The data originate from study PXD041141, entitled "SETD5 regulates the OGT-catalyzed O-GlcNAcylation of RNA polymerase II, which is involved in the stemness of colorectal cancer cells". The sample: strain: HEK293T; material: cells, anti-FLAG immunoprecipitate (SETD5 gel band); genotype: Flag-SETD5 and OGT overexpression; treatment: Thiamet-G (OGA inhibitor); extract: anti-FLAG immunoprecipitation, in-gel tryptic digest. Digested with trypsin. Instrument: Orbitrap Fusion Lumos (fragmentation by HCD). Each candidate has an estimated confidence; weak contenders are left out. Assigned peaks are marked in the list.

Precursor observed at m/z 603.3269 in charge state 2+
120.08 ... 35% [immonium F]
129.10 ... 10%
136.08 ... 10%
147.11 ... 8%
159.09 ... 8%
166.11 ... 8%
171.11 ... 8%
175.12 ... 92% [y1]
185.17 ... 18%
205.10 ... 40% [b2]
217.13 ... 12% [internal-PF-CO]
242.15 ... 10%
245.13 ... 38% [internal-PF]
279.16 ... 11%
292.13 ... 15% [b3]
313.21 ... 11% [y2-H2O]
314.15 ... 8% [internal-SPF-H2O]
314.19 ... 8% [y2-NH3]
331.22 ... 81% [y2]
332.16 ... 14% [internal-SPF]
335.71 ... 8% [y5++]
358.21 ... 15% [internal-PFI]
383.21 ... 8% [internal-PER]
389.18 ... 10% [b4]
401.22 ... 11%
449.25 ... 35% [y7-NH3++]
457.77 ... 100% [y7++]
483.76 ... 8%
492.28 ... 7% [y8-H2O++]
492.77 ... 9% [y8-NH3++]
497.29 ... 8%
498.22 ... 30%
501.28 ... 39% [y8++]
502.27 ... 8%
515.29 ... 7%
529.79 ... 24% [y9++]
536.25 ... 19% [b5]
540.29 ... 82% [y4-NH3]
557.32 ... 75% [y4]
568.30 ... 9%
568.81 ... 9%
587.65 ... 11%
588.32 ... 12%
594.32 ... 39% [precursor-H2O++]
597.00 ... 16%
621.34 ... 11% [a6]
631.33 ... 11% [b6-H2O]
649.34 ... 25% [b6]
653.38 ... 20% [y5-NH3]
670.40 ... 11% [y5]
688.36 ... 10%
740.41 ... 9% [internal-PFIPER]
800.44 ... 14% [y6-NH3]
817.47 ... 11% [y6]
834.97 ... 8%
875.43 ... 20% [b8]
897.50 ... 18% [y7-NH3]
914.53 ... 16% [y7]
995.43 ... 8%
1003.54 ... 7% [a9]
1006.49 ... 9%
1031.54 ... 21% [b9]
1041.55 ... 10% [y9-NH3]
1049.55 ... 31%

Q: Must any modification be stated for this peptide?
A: No modification to report.

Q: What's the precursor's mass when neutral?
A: 1204.639 Da. Working: subtract the proton mass 1.00728 from the m/z, then multiply by 2.

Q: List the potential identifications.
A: FGSPFIPERR
Estimated probability: 99%
Other possibilities: none in contention

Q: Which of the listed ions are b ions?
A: b2, b3, b4, b5, b6, b8 and b9.

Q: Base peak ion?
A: m/z 457.77: y7++, the last 7 residues (PFIPERR), charge 2+.

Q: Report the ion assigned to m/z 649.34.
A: At m/z 649.34 the ion is b6, which denotes the first 6 residues (FGSPFI), charge 1+.